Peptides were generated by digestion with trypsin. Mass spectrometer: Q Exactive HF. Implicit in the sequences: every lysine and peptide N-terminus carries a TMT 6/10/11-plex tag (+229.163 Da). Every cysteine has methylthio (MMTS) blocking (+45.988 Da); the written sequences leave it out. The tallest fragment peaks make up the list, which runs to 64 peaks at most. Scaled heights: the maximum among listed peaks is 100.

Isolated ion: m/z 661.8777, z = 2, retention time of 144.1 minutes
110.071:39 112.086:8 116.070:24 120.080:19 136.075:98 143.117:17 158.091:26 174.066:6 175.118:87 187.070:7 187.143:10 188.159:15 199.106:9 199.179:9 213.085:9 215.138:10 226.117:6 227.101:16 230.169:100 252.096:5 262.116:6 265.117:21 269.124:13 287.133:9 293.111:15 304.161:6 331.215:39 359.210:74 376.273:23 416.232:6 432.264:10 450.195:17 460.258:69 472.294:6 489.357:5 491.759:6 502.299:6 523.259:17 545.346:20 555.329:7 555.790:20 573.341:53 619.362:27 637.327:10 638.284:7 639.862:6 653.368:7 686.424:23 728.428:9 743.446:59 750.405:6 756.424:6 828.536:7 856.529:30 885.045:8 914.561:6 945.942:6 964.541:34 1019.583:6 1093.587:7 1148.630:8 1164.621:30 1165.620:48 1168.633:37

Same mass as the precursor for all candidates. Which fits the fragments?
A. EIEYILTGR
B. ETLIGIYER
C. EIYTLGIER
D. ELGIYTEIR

B fits best.

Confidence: very strong, 99%
Fragment annotation: y1 at 175.118; y2 at 304.161; y5 at 637.327; y6 at 750.405; y8 at 964.541; b1 at 359.210; b2 at 460.258; b3 at 573.341; b4 at 686.424; b5 at 743.446; b6 at 856.529; b7 at 1019.583; b8 at 1148.630; y1-NH3 at 158.091; y2-NH3 at 287.133; y3-NH3 at 450.195; b3-H2O at 555.329; a1 at 331.215; a2 at 432.264; a3 at 545.346; a6 at 828.536; p-NH3^2 at 653.368; internal TL-CO at 187.143; internal TL at 215.138; internal YE-CO at 265.117; internal YE at 293.111; Imm-R-NH3 at 112.086; Imm-Y at 136.075; intact tag at 230.169